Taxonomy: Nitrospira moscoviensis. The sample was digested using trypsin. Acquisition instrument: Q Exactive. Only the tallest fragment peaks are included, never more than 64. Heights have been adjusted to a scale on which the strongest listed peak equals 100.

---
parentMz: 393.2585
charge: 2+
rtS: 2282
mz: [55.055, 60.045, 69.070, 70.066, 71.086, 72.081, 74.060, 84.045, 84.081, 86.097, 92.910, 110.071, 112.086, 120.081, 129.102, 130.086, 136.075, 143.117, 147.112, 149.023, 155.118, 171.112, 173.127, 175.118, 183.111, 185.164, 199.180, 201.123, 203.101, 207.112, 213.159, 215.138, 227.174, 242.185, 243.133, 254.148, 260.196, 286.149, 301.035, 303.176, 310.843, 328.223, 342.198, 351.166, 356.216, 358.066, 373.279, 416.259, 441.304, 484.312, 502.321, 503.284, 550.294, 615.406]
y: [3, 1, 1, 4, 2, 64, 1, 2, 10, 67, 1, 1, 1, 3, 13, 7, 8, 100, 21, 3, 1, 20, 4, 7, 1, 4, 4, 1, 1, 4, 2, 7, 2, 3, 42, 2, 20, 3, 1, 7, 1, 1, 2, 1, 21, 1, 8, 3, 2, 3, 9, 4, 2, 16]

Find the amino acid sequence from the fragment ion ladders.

Charge 2+ and m/z 393.2585 put the neutral mass of the precursor at 784.502 Da.

Beginning at water plus a proton (19.018), read the y ions from the C-terminus:
y1 147.112: +128.094 = K
y2 260.196: +113.084 = L/I
y3 373.279: +113.083 = L/I
y4 502.321: +129.042 = E
y5 615.406: +113.085 = L/I
MH+ - last y ion: 170.10 = perhaps A + V, or G + L/I (order unknown)

Together the steps give [170.10 Da]LELLK, with each open stretch written as its mass. L is written for L/I.

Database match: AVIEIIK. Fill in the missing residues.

AV accounts for the 170.10 gap (calc. 170.106).
Total: 784.506 Da calculated, 784.502 Da from the precursor.

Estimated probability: 0.90
Alternatives: LGLELLK (prob. 0.10)
What each peak is for the leading candidate: 72.081 immonium V | 84.045 immonium E-H2O | 84.081 immonium K-NH3 | 86.097 immonium L/I | 129.102 y1-H2O+ | 130.086 y1-NH3+ | 143.117 a2+ | 147.112 y1+ | 171.112 b2+ | 185.164 internal VI-CO | 199.180 internal II-CO | 213.159 internal VI | 215.138 internal IE-CO | 227.174 internal II | 242.185 y2-H2O+ | 243.133 internal IE | 260.196 y2+ | 342.198 internal VIE | 356.216 internal IEI | 373.279 y3+ | 484.312 y4-H2O+ | 502.321 y4+ | 615.406 y5+